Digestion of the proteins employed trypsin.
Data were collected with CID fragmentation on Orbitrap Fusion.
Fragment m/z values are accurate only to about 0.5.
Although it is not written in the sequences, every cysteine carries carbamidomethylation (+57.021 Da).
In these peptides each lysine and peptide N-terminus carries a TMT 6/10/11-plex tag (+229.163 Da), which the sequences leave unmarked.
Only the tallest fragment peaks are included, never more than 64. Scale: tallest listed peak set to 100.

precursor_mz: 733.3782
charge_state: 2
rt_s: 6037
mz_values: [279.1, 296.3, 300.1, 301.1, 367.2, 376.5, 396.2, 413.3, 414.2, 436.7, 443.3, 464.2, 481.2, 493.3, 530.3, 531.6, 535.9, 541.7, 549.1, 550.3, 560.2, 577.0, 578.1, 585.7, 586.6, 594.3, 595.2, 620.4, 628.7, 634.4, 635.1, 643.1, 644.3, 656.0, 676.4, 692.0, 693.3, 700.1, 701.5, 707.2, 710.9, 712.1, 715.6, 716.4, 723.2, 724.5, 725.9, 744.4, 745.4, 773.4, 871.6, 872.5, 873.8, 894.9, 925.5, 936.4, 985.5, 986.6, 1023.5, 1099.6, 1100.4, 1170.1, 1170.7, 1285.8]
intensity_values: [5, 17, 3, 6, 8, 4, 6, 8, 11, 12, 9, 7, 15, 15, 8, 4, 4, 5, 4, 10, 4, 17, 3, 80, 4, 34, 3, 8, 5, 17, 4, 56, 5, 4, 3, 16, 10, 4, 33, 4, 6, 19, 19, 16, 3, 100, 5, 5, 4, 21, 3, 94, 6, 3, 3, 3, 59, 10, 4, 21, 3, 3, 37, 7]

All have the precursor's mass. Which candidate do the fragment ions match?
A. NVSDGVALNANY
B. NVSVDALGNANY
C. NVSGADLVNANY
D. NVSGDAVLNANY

Answer: D
Matches among the b and y ions: 12 for A, 11 for B, 12 for C and 14 for D.

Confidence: secure
Peaks accounted for: [(724.5, "precursor-H2O++"), (872.5, "b7+"), (985.5, "b8+"), (1170.7, "b10+"), (594.3, "y5+"), (773.4, "b6+"), (1099.6, "b9+"), (296.3, "y2+"), (481.2, "y4+"), (693.3, "y6+"), (986.6, "b8+ isotope"), (443.3, "b2+"), (367.2, "y3+"), (530.3, "b3+"), (464.2, "y4-NH3+"), (279.1, "y2-NH3+"), (1023.5, "y10+"), (595.2, "y5+ isotope"), (936.4, "y9+"), (676.4, "y6-NH3+")]